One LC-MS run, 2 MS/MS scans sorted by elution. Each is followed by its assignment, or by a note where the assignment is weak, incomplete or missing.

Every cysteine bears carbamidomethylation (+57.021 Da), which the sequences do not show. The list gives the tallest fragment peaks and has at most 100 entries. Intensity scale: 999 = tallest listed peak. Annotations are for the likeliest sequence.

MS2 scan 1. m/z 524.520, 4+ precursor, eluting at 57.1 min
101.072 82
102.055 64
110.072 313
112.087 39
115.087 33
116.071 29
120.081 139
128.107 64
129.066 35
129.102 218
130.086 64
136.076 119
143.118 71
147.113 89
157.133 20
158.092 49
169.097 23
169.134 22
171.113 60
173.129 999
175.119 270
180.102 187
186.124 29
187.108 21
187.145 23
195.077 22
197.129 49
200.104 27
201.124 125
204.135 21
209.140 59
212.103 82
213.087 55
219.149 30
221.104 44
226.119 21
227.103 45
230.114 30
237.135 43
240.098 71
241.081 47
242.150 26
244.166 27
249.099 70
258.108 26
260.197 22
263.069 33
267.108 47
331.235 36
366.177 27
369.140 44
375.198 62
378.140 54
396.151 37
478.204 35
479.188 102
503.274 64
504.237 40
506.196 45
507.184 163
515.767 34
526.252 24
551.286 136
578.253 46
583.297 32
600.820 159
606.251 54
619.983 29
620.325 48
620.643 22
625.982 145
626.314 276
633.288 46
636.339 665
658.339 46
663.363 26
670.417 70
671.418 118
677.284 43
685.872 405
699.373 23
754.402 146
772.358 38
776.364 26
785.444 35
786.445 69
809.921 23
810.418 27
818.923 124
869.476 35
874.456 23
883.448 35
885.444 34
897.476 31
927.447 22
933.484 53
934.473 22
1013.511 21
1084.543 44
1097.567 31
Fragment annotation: 175.119 y1 +R, 375.198 y3 +AE, 504.237 y4 +E, 633.288 y5 +E, 515.767 y8 2+ +QLR, 551.286 y9 2+ +A, 600.820 y10 2+ +V, 636.339 y11 2+ +A, 685.872 y12 2+ +V, 754.402 y13 2+ +H, 503.274 y13 3+, 818.923 y14 2+ +E, 883.448 y15 2+ +E, 201.124 b2 +SL, 158.092 y1-NH3, 772.358 y6-NH3, 885.444 y7-NH3, 1084.543 y9-NH3, 809.921 y14-H2O 2+, 173.129 a2, 143.118 int. VA-CO, 171.113 int. VA, 200.104 int. AQ, 209.140 int. HV-CO, 230.114 int. QE-CO, 237.135 int. HV, 240.098 int. QE-H2O, 242.150 int. LQ, 249.099 int. EH-H2O, 258.108 int. QE, 267.108 int. EH, 366.177 int. EHV, 378.140 int. EEH-H2O, 396.151 int. EEH, 101.072 immonium Q, 102.055 immonium E, 110.072 immonium H, 112.087 immonium R-NH3, 810.418 y14-H2O 2+ isotope
Peptide candidates:
#1 SLQEEHVAVAQLREEAER via the M+1 peak [0.90]

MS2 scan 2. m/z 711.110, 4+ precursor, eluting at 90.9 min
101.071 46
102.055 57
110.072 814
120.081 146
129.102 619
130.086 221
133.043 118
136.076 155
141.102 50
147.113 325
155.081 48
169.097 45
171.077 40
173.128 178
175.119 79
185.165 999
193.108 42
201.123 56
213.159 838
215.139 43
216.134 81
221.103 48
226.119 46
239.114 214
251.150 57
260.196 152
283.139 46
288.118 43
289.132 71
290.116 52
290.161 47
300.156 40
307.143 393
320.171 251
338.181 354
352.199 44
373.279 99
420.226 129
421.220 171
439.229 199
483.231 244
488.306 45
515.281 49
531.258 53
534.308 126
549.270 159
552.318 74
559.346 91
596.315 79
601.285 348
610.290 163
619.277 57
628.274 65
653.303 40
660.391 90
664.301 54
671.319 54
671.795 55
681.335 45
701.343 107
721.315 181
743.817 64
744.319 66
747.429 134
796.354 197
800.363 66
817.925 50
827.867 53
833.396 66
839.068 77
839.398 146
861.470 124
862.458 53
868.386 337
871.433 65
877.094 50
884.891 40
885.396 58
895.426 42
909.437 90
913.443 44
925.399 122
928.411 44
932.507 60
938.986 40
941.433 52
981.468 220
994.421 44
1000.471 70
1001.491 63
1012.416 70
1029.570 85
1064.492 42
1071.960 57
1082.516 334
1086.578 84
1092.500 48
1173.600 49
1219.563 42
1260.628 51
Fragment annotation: 147.113 y1 +K, 260.196 y2 +L, 373.279 y3 +L, 488.306 y4 +D, 559.346 y5 +A, 660.391 y6 +T, 747.429 y7 +S, 861.470 y8 +N, 932.507 y9 +A, 1029.570 y10 +P, 515.281 y10 2+, 1086.578 y11 +G, 1173.600 y12 +S, 1260.628 y13 +S, 839.398 y24 3+, 877.094 y25 3+ +I, 213.159 b2 +LV, 129.102 y1-H2O, 130.086 y1-NH3, 909.437 y18-NH3 2+, 1082.516 b21-H2O 2+, 185.165 a2, 226.119 int. GPA, 283.139 int. PAN, 288.118 int. TAD, 300.156 int. ADL, 102.055 immonium E
Peptide candidates:
#1 LVIPN[Deamidated]RDPTDESKDSSGPANSTADLLK [0.80]
#2 LVIPNRDPTDESKDSSGPANSTADLLK via the M+1 peak [0.20]
Either deamidation, or the instrument picked a heavier isotope.

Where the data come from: Organism: Homo sapiens. Sample conditions: material: primary fibroblasts; treatment: untreated control; extract: nuclear protein fraction; method: LC-MS/MS Q Exactive, data-dependent, label-free. The protease used was trypsin. Fragmentation | HCD.